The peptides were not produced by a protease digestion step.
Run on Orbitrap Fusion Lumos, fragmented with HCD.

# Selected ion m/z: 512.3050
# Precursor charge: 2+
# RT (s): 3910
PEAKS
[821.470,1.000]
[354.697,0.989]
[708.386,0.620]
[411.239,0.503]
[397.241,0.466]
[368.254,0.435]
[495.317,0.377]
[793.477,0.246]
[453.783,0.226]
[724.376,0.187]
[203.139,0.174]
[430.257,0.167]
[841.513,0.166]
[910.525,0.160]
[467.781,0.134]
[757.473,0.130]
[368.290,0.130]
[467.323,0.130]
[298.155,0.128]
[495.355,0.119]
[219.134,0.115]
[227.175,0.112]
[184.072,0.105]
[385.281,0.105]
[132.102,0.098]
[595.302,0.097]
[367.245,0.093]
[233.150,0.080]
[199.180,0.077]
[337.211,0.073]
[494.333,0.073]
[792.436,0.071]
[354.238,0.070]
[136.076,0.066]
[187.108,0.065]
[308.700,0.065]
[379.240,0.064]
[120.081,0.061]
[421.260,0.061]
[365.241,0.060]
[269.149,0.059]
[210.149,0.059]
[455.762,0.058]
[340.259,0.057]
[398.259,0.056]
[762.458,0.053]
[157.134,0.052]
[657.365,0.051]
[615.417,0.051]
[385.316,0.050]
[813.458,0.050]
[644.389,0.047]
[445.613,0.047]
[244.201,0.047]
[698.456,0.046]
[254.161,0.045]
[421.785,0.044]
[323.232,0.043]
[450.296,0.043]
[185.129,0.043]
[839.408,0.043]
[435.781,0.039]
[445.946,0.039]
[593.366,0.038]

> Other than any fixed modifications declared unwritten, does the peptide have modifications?
Yes, report oxidation on M6.

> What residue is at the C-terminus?
It is alanine (A).

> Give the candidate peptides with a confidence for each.
LPRPPM(+15.99)LLA 0.90; else PRPPM(+15.99)LLAL 0.10
Different peptides fit this precursor.

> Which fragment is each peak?
185.129 = y2-18; 199.180 = internal-LL-28; 203.139 = y2; 227.175 = internal-LL; 254.161 = internal-PR; 354.697 = b6^2; 367.245 = b3; 411.239 = b7^2; 455.762 = y8^2; 467.781 = b8^2; 593.366 = y6-64; 595.302 = internal-PRPPM(+15.99); 644.389 = b6-64; 657.365 = y6; 708.386 = b6; 757.473 = b7-64; 793.477 = a7; 813.458 = y7; 821.470 = b7; 910.525 = y8